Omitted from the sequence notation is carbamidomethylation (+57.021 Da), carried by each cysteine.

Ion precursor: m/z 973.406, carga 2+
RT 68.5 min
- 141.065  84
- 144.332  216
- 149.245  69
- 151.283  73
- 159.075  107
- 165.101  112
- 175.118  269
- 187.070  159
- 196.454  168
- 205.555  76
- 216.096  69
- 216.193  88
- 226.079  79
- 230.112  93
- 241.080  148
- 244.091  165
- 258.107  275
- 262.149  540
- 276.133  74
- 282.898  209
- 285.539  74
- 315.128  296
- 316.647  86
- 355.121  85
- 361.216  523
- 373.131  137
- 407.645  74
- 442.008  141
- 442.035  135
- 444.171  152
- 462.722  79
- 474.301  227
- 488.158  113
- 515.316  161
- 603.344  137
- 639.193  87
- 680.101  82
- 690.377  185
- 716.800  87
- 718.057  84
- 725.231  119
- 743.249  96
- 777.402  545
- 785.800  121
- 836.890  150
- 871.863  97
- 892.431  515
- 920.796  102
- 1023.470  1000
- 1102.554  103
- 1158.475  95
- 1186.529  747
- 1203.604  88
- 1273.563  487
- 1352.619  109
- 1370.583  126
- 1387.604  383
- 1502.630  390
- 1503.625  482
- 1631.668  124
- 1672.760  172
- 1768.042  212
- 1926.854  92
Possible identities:
1. ADQEDNSYMDSSEIVSR | 99%
Modifications: none
Chemical formula: C77H120N22O35S
Theoretical neutral mass: 1944.8007 Da
Share of listed intensity explained: 69%
Backbone bonds with an ion: 15 of 16
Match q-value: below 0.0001
Observed mass: 1944.797 Da
Fragment annotation: a2 at 159.075, y1 at 175.118, b2 at 187.070, DQ-CO internal at 216.096, QE-CO internal at 230.112, DQ internal at 244.091, QE internal at 258.107, y2 at 262.149, b3 at 315.128, DQE-H2O internal at 355.121, y3 at 361.216, DQE internal at 373.131, b4 at 444.171, y4 at 474.301, DQED internal at 488.158, y5 at 603.344, y6 at 690.377, b7-NH3 at 743.249, y7 at 777.402, y15-NH3++ at 871.863, y8 at 892.431, y9 at 1023.470, y10 at 1186.529, y11 at 1273.563, y12-NH3 at 1370.583, y12 at 1387.604, y13 at 1502.630, y13 iso1 at 1503.625, y14 at 1631.668

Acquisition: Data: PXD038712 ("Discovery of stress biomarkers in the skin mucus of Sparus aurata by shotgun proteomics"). The sample originates from Sparus aurata. Experimental condition: material: skin mucus; treatment: hypoxia. The protease here was trypsin. Run on Q Exactive.